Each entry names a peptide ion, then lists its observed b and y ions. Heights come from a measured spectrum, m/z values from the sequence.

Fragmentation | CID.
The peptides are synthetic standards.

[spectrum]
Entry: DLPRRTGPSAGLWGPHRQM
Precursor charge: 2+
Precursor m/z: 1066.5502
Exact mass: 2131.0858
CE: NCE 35
(482.272,1) <b4>
(541.272,1) <y9++>
(638.373,1) <b5>
(725.351,1) <y6>
(796.442,1) <b7>
(825.918,6) <y15++>
(849.945,4) <b16++>
(903.968,4) <y16++>
(911.430,4) <y7>
(927.995,3) <b17++>
(952.495,13) <y17++>
(980.527,6) <b9>
(992.025,23) <b18++>
(1009.037,100) <y18++>
(1024.515,3) <y8>
(1051.564,3) <b10>
(1152.573,1) <y10>
(1221.670,3) <b12>
(1336.658,1) <y12>
(1393.679,4) <y13>
(1494.727,4) <y14>
(1650.828,1) <y15>

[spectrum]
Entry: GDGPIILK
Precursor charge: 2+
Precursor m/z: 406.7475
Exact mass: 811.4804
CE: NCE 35
(147.113,97) <y1>
(173.056,31) <b2>
(230.077,7) <b3>
(243.686,3) <y4++>
(260.197,82) <y2>
(292.213,5) <y5++>
(320.723,34) <y6++>
(373.281,52) <y3>
(378.237,13) <y7++>
(440.214,10) <b5>
(486.365,10) <y4>
(553.298,20) <b6>
(583.418,15) <y5>
(640.439,100) <y6>
(666.382,34) <b7>

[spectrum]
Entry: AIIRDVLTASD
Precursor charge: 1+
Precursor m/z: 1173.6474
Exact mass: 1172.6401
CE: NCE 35
(454.314,6) <b4>
(569.341,19) <b5>
(668.409,7) <b6>
(781.493,7) <b7>
(876.442,3) <y8>
(882.541,7) <b8>
(953.578,10) <b9>
(989.526,5) <y9>
(1040.610,100) <b10>
(1102.610,2) <y10>

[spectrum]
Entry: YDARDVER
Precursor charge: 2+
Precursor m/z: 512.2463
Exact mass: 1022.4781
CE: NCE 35
(175.119,3) <y1>
(373.201,100) <y6++>
(403.230,6) <y3>
(518.257,1) <y4>
(621.263,4) <b5>
(849.374,4) <b7>

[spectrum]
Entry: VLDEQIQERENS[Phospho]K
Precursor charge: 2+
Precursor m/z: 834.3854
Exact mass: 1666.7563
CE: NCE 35
(314.111,5) <y2>
(328.187,28) <b3>
(421.674,1) <y6++>
(428.154,10) <y3>
(457.229,14) <b4>
(485.703,6) <y7++>
(542.245,9) <y8++>
(556.291,1) <b9++>
(557.197,19) <y4>
(585.288,29) <b5>
(606.274,22) <y9++>
(620.812,12) <b10++>
(670.796,100) <y10++>
(677.833,45) <b11++>
(698.372,42) <b6>
(713.298,50) <y5>
(728.309,73) <y11++>
(761.333,4) <b12++>
(784.851,59) <y12++>
(826.430,31) <b7>
(842.340,8) <y6>
(955.473,29) <b8>
(970.399,18) <y7>
(1083.483,29) <y8>
(1111.574,31) <b9>
(1211.542,9) <y9>
(1240.617,49) <b10>
(1340.584,11) <y10>
(1354.660,49) <b11>
(1455.611,5) <y11>

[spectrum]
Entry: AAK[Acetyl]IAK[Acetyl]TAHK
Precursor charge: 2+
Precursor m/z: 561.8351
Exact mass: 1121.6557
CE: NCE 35
(284.172,11) <y2>
(313.187,92) <b3>
(313.685,9) <y5++>
(355.209,10) <y3>
(426.271,18) <b4>
(456.257,19) <y4>
(488.782,2) <b9++>
(490.798,71) <y8++>
(497.308,11) <b5>
(526.317,12) <y9++>
(626.362,28) <y5>
(667.414,11) <b6>
(697.399,100) <y6>
(768.461,4) <b7>
(810.483,76) <y7>
(839.499,4) <b8>
(976.557,18) <b9>
(980.589,4) <y8>

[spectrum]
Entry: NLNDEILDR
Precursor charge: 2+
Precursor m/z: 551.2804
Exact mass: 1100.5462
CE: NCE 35
(175.119,3) <y1>
(228.134,24) <b2>
(290.146,12) <y2>
(342.177,3) <b3>
(403.230,24) <y3>
(437.717,2) <y7++>
(457.204,4) <b4>
(494.259,9) <y8++>
(516.314,15) <y4>
(586.247,4) <b5>
(645.357,8) <y5>
(699.331,8) <b6>
(760.384,22) <y6>
(812.415,4) <b7>
(874.427,100) <y7>
(927.442,3) <b8>

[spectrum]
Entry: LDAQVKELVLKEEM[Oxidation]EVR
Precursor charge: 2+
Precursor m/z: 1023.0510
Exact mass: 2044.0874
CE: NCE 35
(403.230,1) <y3>
(679.308,3) <y5>
(748.422,1) <b13++>
(784.420,2) <b7>
(873.477,3) <y14++>
(886.461,1) <b15++>
(897.504,3) <b8>
(908.995,100) <y15++>
(936.445,13) <y7>
(966.509,10) <y16++>
(996.572,1) <b9>
(1261.682,3) <y10>
(1366.794,1) <b12>
(1390.725,2) <y11>

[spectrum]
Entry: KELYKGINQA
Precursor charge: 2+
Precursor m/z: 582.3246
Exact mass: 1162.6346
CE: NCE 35
(218.114,8) <y2>
(258.145,13) <b2>
(315.682,4) <y6++>
(332.156,23) <y3>
(371.229,31) <b3>
(416.750,6) <b7++>
(473.771,4) <b8++>
(502.262,21) <y5>
(518.277,6) <y9++>
(534.292,48) <b4>
(537.801,67) <b9++>
(630.357,35) <y6>
(662.387,52) <b5>
(793.420,48) <y7>
(832.493,50) <b7>
(906.504,88) <y8>
(946.536,38) <b8>
(1035.547,100) <y9>

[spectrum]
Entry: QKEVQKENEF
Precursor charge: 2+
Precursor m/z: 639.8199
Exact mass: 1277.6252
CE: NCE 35
(257.161,10) <b2>
(295.129,8) <y2>
(371.216,6) <b6++>
(386.203,6) <b3>
(397.688,4) <y6++>
(409.172,12) <y3>
(435.738,10) <b7++>
(485.272,10) <b4>
(492.759,21) <b8++>
(511.743,4) <y8++>
(538.214,17) <y4>
(557.280,100) <b9++>
(575.791,17) <y9++>
(613.330,58) <b5>
(666.309,13) <y5>
(741.425,35) <b6>
(870.468,37) <b7>
(984.511,21) <b8>
(1022.479,17) <y8>
(1113.553,2) <b9>
(1150.574,23) <y9>